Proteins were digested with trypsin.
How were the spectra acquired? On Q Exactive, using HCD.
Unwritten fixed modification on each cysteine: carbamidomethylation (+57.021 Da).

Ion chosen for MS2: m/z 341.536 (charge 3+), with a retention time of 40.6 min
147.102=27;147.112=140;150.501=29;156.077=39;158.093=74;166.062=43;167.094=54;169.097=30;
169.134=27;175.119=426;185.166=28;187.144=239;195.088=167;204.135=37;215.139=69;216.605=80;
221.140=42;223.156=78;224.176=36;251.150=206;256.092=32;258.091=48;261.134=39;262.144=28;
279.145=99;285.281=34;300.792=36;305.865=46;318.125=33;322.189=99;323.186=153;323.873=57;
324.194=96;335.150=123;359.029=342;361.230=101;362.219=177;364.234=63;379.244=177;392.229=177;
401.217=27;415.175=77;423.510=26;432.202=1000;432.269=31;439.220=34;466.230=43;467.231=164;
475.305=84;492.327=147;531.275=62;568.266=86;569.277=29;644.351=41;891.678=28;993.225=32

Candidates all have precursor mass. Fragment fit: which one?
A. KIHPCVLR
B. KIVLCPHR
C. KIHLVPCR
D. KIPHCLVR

KIHLVPCR, candidate C. b and y ions matched: 3 for A, 1 for B, 8 for C and 1 for D.

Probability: 0.99
Annotated peaks:
158.093 y1-NH3
175.119 y1
216.605 y3++
223.156 internal IH-CO
224.176 b2-H2O
251.150 internal IH
258.091 internal PC
318.125 y2-NH3
335.150 y2
361.230 b3-H2O
362.219 b3-NH3
364.234 internal IHL
379.244 b3
415.175 y3-NH3
432.202 y3
475.305 b4-NH3
492.327 b4
531.275 y4
644.351 y5